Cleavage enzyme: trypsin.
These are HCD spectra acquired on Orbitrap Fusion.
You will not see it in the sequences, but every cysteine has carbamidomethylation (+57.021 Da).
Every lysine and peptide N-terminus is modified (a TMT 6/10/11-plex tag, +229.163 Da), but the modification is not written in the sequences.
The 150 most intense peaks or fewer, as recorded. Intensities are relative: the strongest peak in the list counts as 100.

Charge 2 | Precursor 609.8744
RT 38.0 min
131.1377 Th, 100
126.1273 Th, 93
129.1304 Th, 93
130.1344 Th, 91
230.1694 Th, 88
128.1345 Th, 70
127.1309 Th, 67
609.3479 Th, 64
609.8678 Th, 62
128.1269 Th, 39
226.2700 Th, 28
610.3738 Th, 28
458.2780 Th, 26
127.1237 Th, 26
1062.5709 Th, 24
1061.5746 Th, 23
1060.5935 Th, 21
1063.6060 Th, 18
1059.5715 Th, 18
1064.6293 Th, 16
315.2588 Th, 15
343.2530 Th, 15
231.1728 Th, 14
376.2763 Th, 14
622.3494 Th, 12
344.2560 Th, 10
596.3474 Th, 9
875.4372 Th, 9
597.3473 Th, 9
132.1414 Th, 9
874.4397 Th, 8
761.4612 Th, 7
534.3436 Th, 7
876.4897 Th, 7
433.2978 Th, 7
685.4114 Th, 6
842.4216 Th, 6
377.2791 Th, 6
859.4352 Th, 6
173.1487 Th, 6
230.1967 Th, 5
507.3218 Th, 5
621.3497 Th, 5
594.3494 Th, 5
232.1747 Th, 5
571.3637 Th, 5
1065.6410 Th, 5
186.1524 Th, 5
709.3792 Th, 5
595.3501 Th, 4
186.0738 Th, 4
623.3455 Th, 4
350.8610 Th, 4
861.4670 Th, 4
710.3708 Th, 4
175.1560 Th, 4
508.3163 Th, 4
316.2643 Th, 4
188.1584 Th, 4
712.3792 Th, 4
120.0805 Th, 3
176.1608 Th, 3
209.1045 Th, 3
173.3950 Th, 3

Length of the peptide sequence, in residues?
Its length is 7 residues.

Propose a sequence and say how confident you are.
IDLNTGK
Est. probability: 99%

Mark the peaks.
reporter	126.13
reporter	127.12
reporter	127.13
reporter	128.13
reporter	128.13
reporter	129.13
reporter	130.13
reporter	131.14
reporter+i	132.14
intact tag	230.17
intact tag+i	231.17
intact tag+2i	232.17
a1	315.26
a1+i	316.26
b1	343.25
y1	376.28
y1+i	377.28
y2	433.30
b2	458.28
y3	534.34
b3	571.36
b4	685.41
y5	761.46
y6	876.49

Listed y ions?
y1, y2, y3, y5 and y6.

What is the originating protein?
DNA polymerase alpha catalytic subunit (POLA1, P09884), residues 396 to 402.

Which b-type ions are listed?
b1, b2, b3 and b4.